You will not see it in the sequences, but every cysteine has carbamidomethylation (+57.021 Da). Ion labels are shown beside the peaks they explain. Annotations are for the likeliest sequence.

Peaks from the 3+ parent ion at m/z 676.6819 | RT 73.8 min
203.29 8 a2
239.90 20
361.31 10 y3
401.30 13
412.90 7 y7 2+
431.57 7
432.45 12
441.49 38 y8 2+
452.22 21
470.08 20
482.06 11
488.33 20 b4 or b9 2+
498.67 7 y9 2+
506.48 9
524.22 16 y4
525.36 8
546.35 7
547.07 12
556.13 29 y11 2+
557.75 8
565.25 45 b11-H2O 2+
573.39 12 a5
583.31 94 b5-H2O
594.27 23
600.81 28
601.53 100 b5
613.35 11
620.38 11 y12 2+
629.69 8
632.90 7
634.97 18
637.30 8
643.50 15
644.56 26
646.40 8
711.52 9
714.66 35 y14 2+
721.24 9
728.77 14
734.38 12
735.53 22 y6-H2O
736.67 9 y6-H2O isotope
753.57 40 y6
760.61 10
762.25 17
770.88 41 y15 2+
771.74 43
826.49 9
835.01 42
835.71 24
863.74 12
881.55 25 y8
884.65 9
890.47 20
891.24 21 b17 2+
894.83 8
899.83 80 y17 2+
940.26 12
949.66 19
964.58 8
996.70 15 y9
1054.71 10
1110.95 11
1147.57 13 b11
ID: MVEKITSEGGDGATKYITK - 99%
Modifications: none
Chemical formula: C87H146N22O31S
Backbone bonds with an ion: 12 of 18
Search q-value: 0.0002
Protein: Neurofilament medium polypeptide (NEFM, O77788)
Location: 867-885
Taxon: Bos taurus
Order not fixed by the main ion series: M1-V2, E3-K4, T6-S7, T14-K15, T18-K19

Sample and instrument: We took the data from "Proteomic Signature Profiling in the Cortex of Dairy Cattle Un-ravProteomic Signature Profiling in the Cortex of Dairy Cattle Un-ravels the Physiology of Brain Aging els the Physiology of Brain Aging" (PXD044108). The sample was obtained from Bos taurus. Digestion protease: trypsin. The spectra come from LTQ Orbitrap, and fragmentation was by CID. Fragment masses are of low resolution, good to about 0.5 m/z.